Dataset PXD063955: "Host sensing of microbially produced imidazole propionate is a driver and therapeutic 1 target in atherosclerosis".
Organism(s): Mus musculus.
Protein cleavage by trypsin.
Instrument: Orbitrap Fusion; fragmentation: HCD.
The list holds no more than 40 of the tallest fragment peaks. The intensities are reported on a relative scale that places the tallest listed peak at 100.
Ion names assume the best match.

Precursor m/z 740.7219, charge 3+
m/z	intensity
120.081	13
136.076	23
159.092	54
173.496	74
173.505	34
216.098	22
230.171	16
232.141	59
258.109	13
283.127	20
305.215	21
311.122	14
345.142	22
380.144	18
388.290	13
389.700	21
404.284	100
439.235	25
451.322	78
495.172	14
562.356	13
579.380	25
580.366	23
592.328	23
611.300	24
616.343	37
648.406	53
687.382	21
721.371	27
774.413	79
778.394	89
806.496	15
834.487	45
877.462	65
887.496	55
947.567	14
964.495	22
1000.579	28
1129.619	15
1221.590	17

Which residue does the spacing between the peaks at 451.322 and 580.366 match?
gap=129.044; residue=glutamate (E); residue mass=129.043

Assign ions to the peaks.
Imm-F (120.081) | Imm-W (159.092) | intact tag (305.215) | b1 (404.284) | y1 (451.322) | y2-H2O (562.356) | y2 (580.366) | b3 (648.406) | a4 (806.496) | b4 (834.487) | b5 (947.567)

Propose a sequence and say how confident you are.
[+304.2071]-VPFWLQSSEDM[+15.9949]EK[+304.2071] - 99%
Likely interfering peptide: [+304.2071]-DTAEGVSQELISAGLVDGR (3+), giving y2 (232.141) | b3 (592.328) | y6 (616.343) | y7 (687.382) | b4 (721.371) | y8 (774.413) | b5 (778.394) | b6 (877.462) | y9 (887.496) | b7 (964.495) | y10 (1000.579) | y11 (1129.619) | b9 (1221.590)